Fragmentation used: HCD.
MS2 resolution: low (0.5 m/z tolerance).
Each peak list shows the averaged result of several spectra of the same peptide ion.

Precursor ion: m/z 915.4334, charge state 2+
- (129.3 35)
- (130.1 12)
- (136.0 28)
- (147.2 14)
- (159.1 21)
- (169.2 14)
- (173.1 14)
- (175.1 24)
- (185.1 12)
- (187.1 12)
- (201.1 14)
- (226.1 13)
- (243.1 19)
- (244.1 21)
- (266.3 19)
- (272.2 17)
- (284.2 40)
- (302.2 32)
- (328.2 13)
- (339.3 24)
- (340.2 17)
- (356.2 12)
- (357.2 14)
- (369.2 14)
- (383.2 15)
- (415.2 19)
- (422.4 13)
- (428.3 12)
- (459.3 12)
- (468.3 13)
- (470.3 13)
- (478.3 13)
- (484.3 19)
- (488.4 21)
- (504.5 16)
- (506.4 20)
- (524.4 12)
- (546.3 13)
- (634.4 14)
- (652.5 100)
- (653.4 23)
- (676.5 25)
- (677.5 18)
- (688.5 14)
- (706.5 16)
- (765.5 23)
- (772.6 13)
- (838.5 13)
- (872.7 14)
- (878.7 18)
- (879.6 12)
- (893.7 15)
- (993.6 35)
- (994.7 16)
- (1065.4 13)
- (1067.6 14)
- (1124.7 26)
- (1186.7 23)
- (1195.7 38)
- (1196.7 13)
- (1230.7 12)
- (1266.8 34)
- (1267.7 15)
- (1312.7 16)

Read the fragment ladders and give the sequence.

The precursor ion (m/z 915.4334, charge 2+) has a neutral mass of 1828.852 Da.

From the C-terminus, the y series, with water plus one proton (19.018) as its origin:
y1 147.2: +128.2 = K/Q
y3 383.2: +236.0 = a gap (could be H + V, in either order)
y4 484.3: +101.1 = T
y6 652.5: +168.2 = a gap (could be A + P, in either order)
y7 765.5: +113.0 = L/I
y8 878.7: +113.2 = L/I
y9 993.6: +114.9 = D
y10 1124.7: +131.1 = M
y11 1195.7: +71.0 = A
y12 1266.8: +71.1 = A
What is left from the last y ion to MH+: 563.1 = unidentified residues

Take a proton (1.007) as the start and read the b series from the N-terminus:
b? 187.1: +186.1 = a gap (could be W, or A + D, or E + G, or S + V, in either order)
b? 302.2: +115.1 = D
b? 706.5: +404.3 = unidentified residues
b? 1065.4: +358.9 = unidentified residues

From b 302.2, y 1266.8 and the neutral mass: 261.9 = a gap (could be D + F, or D + M(+15.99), or M + M, or V + Y, in either order)

Reading, N- to C-terminus: [186.1 Da]D[261.9 Da]AAMDLL[168.2 Da]T[236.0 Da](K/Q) (unresolved stretches are given as masses). Read L as L or I.

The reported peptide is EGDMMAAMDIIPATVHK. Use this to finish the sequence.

Gap 186.1 -> EG (186.064)
Gap 261.9 -> MM (262.081)
Gap 168.2 -> PA (168.090)
Gap 236.0 -> VH (236.127)
The whole peptide comes to 1828.852 Da, against 1828.852 measured.

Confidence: 0.99
Peak assignments: 129.3 = y1-H2O; 147.2 = y1; 159.1 = a2; 169.2 = b2-H2O; 187.1 = b2; 266.3 = y2-H2O; 284.2 = y2 or b3-H2O; 302.2 = b3; 383.2 = y3; 415.2 = b4-H2O; 484.3 = y4; 546.3 = b5-H2O; 652.5 = y6; 653.4 = y6 iso1; 706.5 = b7; 765.5 = y7; 878.7 = y8; 879.6 = y8 iso1; 993.6 = y9; 994.7 = y9 iso1; 1065.4 = b10; 1124.7 = y10; 1195.7 = y11; 1196.7 = y11 iso1; 1266.8 = y12; 1267.7 = y12 iso1